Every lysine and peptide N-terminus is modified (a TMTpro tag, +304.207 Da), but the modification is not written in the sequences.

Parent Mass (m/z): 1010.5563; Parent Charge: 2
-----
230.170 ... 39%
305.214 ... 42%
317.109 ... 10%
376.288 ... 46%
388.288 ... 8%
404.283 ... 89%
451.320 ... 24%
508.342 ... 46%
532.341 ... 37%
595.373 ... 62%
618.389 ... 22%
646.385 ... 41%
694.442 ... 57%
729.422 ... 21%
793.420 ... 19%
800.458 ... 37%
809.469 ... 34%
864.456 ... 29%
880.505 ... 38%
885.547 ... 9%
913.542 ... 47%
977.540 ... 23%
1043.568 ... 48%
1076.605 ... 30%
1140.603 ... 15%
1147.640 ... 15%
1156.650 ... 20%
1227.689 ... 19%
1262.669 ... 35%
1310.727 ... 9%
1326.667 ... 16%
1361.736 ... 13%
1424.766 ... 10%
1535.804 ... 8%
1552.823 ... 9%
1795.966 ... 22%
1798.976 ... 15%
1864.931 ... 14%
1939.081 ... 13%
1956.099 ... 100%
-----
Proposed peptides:
- VQNM(ox)ALYADVSGK 0.99
Mass error: +1.2 ppm
Bonds covered: 12 of 12
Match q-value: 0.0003
Observed mass: 2019.098 Da
Assigned peaks: 305.214 -> tag ion | 376.288 -> a1 | 404.283 -> b1 | 451.320 -> y1 | 508.342 -> y2 | 532.341 -> b2 | 595.373 -> y3 | 618.389 -> a3 | 646.385 -> b3 | 694.442 -> y4 | 729.422 -> b4-CH4SO | 793.420 -> b4 | 800.458 -> b5-CH4SO | 809.469 -> y5 | 864.456 -> b5 | 880.505 -> y6 | 913.542 -> b6-CH4SO | 977.540 -> b6 | 1043.568 -> y7 | 1076.605 -> b7-CH4SO | 1140.603 -> b7 | 1147.640 -> b8-CH4SO | 1156.650 -> y8 | 1227.689 -> y9 | 1262.669 -> b9-CH4SO | 1310.727 -> y10-CH4SO | 1326.667 -> b9 | 1361.736 -> b10-CH4SO | 1424.766 -> y11-CH4SO | 1552.823 -> y12-CH4SO

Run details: The sample was taken from Mus musculus. Proteomic atlas of aging across eight mouse tissues (aorta, brain, heart, kidney, liver, lung, gastrocnemius muscle, abdominal skin) from male mice aged 6, 15, 24 and 30 months, with 4 biological replicates per age. Whole-tissue lysates and, for five tissues, a low-soluble protein-enriched fraction were analysed with TMT16plex labelling, so each multiplexed run combines all ages. Sample details: strain: C57BL/6J; genotype: wild type; mixed in run: ages 6, 15, 24 and 30 months. Cleavage enzyme: trypsin. Tandem mass spectra were obtained on Orbitrap Fusion Lumos.